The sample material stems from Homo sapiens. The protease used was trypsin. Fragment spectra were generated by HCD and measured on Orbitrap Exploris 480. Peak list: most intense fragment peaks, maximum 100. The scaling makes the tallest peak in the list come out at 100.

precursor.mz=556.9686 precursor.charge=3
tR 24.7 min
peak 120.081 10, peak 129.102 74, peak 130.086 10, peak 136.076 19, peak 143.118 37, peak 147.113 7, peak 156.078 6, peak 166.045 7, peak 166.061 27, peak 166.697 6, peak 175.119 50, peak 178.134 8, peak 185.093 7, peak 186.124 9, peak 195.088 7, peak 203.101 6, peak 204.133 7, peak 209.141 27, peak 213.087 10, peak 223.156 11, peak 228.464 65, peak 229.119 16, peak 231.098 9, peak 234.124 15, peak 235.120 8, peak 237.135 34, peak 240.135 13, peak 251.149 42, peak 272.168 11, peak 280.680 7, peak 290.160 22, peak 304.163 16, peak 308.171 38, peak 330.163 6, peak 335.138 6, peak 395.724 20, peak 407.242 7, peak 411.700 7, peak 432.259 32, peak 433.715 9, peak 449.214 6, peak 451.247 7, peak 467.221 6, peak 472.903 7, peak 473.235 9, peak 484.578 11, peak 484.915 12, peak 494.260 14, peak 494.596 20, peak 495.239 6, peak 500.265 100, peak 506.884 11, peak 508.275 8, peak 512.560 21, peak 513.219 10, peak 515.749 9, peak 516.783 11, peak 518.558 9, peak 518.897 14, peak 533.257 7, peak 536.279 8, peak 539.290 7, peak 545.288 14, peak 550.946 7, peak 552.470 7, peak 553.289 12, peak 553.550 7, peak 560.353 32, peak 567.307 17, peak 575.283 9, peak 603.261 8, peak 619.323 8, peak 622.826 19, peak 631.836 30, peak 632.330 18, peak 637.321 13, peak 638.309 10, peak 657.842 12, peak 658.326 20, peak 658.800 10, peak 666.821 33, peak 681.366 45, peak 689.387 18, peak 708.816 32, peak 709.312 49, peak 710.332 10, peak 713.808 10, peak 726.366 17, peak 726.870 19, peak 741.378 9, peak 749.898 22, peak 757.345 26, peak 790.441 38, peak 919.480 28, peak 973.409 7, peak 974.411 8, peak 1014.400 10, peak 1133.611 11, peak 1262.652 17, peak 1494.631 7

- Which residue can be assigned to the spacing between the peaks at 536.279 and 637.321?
  Subtraction gives 101.042, which matches the residue mass of threonine (T) (101.048).

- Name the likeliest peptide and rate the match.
  GIHVETLETEKKER (99%)

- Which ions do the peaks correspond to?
  143.118 is a2, 175.119 is y1, 272.168 is y4-NH3^2, 280.680 is y4^2, 290.160 is b3-H2O, 304.163 is y2, 308.171 is b3, 330.163 is VET internal, 395.724 is y6^2, 407.242 is b4, 432.259 is y3, 451.247 is y7-H2O^2, 467.221 is HVET internal, 500.265 is y12^3, 508.275 is y8-NH3^2, 516.783 is y8^2, 536.279 is b5, 560.353 is y4, 567.307 is y9^2, 619.323 is b11^2, 622.826 is y10-H2O^2, 631.836 is y10^2, 637.321 is b6, 681.366 is y11^2, 689.387 is y5, 741.378 is y12-NH3^2, 749.898 is y12^2, 790.441 is y6, 919.480 is y7, 1133.611 is y9, 1262.652 is y10